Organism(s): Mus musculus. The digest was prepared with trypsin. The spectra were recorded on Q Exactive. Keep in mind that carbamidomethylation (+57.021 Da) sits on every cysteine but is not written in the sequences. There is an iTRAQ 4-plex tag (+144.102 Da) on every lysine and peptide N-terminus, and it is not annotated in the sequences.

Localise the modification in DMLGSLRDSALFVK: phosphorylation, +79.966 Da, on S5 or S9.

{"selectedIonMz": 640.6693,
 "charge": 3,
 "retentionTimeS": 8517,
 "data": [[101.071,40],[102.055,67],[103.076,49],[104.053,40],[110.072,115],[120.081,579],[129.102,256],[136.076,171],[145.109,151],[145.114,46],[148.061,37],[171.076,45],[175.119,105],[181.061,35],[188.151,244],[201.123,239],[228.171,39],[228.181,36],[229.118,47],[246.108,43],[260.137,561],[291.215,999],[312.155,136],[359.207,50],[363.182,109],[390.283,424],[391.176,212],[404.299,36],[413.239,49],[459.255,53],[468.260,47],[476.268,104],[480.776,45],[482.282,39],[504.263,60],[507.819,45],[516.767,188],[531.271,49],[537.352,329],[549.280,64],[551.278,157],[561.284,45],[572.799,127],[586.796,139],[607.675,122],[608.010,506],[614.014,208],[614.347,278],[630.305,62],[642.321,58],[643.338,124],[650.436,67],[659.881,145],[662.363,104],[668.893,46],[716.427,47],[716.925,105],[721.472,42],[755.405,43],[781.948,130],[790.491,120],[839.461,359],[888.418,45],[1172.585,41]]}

The modification lies on S9, hence DMLGSLRDS[+79.9663]ALFVK. There is a fit between b7++ at 459.255 and b8++ at 516.767 and S9, and none between b7++ at 459.255 and b8++ at 516.767 and S5.

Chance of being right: 98%
Ions assigned: 104.05 [Imm-M], 120.08 [Imm-F], 145.11 [whole tag], 201.12 [SL internal], 260.14 [b1+], 291.22 [y1+], 363.18 [a2+], 390.28 [y2+], 391.18 [b2+], 459.26 [b7++], 476.27 [a3+], 504.26 [b3+], 516.77 [b8++], 537.35 [y3+], 551.28 [b9-H3PO4++], 561.28 [b4+], 586.80 [b10-H3PO4++], 608.01 [precursor-H3PO4+++], 630.31 [b5-H2O+], 643.34 [b11-H3PO4++], 650.44 [y4+], 659.88 [y11-H3PO4++], 716.43 [y12-H3PO4++], 721.47 [y5+], 781.95 [y13-H3PO4++], 790.49 [y6-H3PO4+], 1172.59 [b10-H3PO4+]